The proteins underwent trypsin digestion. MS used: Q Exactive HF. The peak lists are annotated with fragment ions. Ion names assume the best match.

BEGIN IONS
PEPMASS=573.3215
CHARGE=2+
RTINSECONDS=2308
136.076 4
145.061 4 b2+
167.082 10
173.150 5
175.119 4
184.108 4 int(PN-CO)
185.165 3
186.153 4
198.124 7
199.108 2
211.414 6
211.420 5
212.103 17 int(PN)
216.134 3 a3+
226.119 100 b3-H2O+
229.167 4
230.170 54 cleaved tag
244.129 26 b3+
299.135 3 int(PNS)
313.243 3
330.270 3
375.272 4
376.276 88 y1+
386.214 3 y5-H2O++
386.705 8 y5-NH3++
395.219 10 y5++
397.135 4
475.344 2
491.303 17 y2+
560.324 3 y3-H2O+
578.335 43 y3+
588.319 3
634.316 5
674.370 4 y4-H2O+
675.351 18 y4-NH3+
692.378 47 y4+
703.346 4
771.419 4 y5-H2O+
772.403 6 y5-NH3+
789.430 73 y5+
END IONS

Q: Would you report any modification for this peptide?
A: Yes, the peptide has a TMT 6/10/11-plex tag on K9.

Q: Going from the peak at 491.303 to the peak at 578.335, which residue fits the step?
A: The spacing comes out at 87.032. That corresponds to serine (S), residue mass 87.032.

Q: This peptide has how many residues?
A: 9 amino acid residues.

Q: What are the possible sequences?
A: GSVLPNSDK(tmt) [high, 99%]

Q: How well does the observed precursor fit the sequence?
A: Error -0.6 ppm vs. calculated m/z 573.3218.

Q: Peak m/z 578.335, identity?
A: The ion observed at m/z 578.335 is y3+. It represents the last 3 residues (SDK), charge 1+.

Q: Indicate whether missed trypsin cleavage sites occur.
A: Missed sites: 0.

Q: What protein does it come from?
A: Sterol carrier protein 2 (Scp2, P32020), residues 483 to 491.